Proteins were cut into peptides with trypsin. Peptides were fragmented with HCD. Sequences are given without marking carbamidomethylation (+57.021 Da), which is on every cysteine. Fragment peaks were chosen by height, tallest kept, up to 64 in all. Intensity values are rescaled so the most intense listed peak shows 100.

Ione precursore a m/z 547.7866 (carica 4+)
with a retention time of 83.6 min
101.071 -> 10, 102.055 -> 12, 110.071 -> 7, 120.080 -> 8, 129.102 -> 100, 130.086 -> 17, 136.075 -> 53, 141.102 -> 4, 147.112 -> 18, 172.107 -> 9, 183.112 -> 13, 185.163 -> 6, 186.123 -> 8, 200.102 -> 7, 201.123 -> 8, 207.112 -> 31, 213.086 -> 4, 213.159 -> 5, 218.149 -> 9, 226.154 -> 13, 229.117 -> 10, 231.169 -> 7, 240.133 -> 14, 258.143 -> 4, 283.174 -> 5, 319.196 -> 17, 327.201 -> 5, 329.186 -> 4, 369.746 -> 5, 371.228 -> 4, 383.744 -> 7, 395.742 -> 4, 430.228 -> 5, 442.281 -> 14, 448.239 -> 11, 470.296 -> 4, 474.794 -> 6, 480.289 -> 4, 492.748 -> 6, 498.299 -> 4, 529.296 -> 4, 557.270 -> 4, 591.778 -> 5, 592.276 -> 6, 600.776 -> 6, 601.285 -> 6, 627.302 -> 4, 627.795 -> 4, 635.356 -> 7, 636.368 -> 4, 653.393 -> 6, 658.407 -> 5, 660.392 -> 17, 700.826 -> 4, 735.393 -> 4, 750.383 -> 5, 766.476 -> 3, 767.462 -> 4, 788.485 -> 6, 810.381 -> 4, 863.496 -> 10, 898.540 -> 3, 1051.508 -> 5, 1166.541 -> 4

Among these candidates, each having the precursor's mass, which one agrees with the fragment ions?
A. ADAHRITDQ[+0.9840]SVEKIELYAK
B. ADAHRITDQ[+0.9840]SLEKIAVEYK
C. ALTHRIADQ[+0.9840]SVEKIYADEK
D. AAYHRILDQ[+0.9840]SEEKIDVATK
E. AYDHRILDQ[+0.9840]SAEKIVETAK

Selected: E, AYDHRILDQ[+0.9840]SAEKIVETAK. Ion matches (b and y): 2 for A, 1 for B, 1 for C, 2 for D and 9 for E.

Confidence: 0.95
Annotation: {"147.112": "y1", "218.149": "y2", "319.196": "y3", "448.239": "y4", "660.392": "y6", "788.485": "y7", "492.748": "b8^2+", "557.270": "b9^2+", "700.826": "b12^2+", "129.102": "y1-H2O", "130.086": "y1-NH3", "201.123": "y2-NH3", "430.228": "y4-H2O", "529.296": "y5-H2O", "591.778": "b10-H2O^2+", "592.276": "b10-NH3^2+", "627.302": "b11-H2O^2+", "627.795": "b11-NH3^2+", "207.112": "a2", "371.228": "internal EKI", "470.296": "internal EKIV", "498.299": "internal RILD", "102.055": "immonium E", "110.071": "immonium H", "136.075": "immonium Y"}